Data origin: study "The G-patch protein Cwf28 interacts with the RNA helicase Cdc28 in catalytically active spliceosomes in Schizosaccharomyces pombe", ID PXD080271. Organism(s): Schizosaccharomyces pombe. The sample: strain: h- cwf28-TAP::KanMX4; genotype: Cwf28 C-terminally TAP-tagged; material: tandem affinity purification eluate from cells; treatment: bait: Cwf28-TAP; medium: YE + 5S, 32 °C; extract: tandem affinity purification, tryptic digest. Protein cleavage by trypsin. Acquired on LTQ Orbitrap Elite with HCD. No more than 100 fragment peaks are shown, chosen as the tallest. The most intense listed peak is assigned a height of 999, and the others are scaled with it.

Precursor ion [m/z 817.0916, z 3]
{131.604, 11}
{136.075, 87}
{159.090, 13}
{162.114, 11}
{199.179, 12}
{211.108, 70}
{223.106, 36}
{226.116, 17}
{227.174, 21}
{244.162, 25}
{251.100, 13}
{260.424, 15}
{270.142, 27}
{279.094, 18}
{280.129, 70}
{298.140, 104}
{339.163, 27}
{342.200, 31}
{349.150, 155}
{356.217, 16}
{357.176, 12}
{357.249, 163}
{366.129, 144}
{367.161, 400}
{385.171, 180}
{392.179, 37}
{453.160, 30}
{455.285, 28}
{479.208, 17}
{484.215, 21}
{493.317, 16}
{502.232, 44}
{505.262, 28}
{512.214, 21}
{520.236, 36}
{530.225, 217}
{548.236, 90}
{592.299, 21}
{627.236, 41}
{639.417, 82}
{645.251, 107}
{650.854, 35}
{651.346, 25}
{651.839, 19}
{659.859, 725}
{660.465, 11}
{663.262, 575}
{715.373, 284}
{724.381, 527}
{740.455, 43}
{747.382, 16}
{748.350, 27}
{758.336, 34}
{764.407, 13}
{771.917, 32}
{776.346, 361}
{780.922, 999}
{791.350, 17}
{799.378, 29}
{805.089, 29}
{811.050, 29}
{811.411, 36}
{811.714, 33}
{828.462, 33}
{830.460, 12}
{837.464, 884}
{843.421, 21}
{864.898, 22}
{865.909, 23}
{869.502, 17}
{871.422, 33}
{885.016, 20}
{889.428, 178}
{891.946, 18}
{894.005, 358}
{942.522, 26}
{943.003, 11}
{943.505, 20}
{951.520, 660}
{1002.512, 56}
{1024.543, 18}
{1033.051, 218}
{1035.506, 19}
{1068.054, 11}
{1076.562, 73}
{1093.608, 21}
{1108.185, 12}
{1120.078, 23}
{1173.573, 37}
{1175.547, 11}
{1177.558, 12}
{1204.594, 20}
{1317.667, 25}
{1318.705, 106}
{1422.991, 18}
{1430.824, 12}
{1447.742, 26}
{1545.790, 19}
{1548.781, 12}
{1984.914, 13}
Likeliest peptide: LN(-nh3)SSYDLLIEPQSHETPGKPLK (75%); else none of these (25%)
Measured neutral mass: 2448.253 Da
What each peak is:
ion	m/z
y3 +PLK	357.249
y6 +PGK	639.417
y8 +ET	869.502
y10 +SH	1093.608
y12 +PQ	1318.705
y12(2+)	659.859
y13 +E	1447.742
y13(2+)	724.381
y14(2+) +I	780.922
y15(2+) +L	837.464
y16(2+) +L	894.005
y17(2+) +D	951.520
y18(2+) +Y	1033.051
y19(2+) +S	1076.562
y20(2+) +S	1120.078
b2 +LN(-nh3)	211.108
b3 +S	298.140
b4 +S	385.171
b5 +Y	548.236
b6 +D	663.262
b7 +L	776.346
b8 +L	889.428
b9 +I	1002.512
y12-H2O(2+)	650.854
y12-NH3(2+)	651.346
y13-H2O(2+)	715.373
y14-H2O(2+)	771.917
y15-H2O(2+)	828.462
y17-H2O(2+)	942.522
y17-NH3(2+)	943.003
y18-NH3(2+)	1024.543
y19-NH3(2+)	1068.054
b3-H2O	280.129
b4-H2O	367.161
b5-H2O	530.225
b6-H2O	645.251
b7-H2O	758.336
b8-H2O	871.422
a3	270.142
a4	357.176
a5	520.236
a7	748.350
p-NH3(3+)	811.411
internal LL-CO	199.179
internal SY-CO	223.106
internal LL	227.174
internal SY	251.100
internal DLL	342.200
internal LIE	356.217
internal SYD	366.129
internal YDL	392.179
internal SSYD	453.160
internal DLLI	455.285
internal YDLL	505.262
Y immonium	136.075
y17-NH3(2+) M+1	943.505